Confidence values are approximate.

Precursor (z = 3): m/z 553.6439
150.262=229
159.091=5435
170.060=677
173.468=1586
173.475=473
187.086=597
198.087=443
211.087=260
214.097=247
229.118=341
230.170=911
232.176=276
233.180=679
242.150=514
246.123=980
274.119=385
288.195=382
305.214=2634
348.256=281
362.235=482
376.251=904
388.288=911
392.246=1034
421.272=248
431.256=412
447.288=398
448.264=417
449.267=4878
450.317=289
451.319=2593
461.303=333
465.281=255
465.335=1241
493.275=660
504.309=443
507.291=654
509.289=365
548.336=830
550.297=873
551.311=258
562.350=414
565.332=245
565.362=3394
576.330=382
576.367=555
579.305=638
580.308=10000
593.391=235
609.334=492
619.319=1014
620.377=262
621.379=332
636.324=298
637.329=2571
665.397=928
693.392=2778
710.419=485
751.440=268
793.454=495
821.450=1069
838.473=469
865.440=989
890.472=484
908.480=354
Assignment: (+304.21)-SGMLQSWNK(+304.21)
Confidence in the match: confident
Modified residues: an iTRAQ 8-plex tag on the N-terminus and an iTRAQ 8-plex tag on K9
Calculated mass: 1657.9071 Da
Precursor mass error: +1.6 ppm
Backbone bonds with an ion: 8 of 8
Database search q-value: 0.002
From protein: Beta-glucan synthesis-associated protein KRE6 (KRE6, P32486)
Organism: Saccharomyces cerevisiae
Observed mass: 1657.910 Da
Order not shown by the fragments: none
Explained peaks: y1+ at 451.32, y2+ at 565.36, y3+ at 751.44, y4+ at 838.47, b1+ at 392.25, b2+ at 449.27, b3+ at 580.31, b4+ at 693.39, b5+ at 821.45, b6+ at 908.48, y2-NH3+ at 548.34, b2-H2O+ at 431.26, b6-H2O+ at 890.47, a2+ at 421.27, a4+ at 665.40, a5+ at 793.45, int LQ at 242.15, int SW-CO at 246.12, int SW at 274.12, Imm-W at 159.09, tag ion at 305.21

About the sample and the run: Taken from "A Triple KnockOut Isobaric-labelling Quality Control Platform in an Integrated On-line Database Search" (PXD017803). In terms of species, the sample is from Saccharomyces cerevisiae. Enzyme: trypsin. Method used for fragmentation: HCD.